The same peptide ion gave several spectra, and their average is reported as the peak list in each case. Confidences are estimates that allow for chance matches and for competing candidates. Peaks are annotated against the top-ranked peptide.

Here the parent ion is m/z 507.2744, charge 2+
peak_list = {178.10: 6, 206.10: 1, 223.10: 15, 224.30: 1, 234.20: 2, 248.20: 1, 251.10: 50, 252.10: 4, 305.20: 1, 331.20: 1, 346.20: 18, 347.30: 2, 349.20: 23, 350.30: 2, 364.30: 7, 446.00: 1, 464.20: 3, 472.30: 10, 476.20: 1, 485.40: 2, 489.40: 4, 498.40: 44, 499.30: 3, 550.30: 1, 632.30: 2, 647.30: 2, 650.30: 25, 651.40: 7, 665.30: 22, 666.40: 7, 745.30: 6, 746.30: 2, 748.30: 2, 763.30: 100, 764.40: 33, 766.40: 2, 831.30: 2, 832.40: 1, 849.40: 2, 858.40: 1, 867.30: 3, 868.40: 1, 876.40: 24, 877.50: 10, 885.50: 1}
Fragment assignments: y3 +TTK 349.20; y4 +D 464.20; y5 +W 650.30; y6 +I 763.30; y7 +L 876.40; b2 +HL 251.10; b3 +I 364.30; b4 +W 550.30; b5 +D 665.30; b6 +T 766.40; b7 +T 867.30; y5-H2O 632.30; y6-H2O 745.30; b3-H2O 346.20; b5-H2O 647.30; b7-H2O 849.40; a2 223.10; precursor-H2O²⁺ 498.40; y3 M+1 350.30; y5 M+1 651.40; b5 M+1 666.40; y6 M+1 764.40; b7 M+1 868.40; y7 M+1 877.50
Best hit: HLIWDTTK
Estimated confidence: firm
PTMs: none
Calculated mass: 1012.5342 Da
Explained intensity: 89%
Bonds covered: 7 of 7
Protein: Succinate dehydrogenase cytochrome B subunit, mitochondrial (sdh3, O74882)

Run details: Taxonomy: Schizosaccharomyces pombe. Precursors were fragmented using CID. Fragment masses are of low resolution, good to about 0.5 m/z.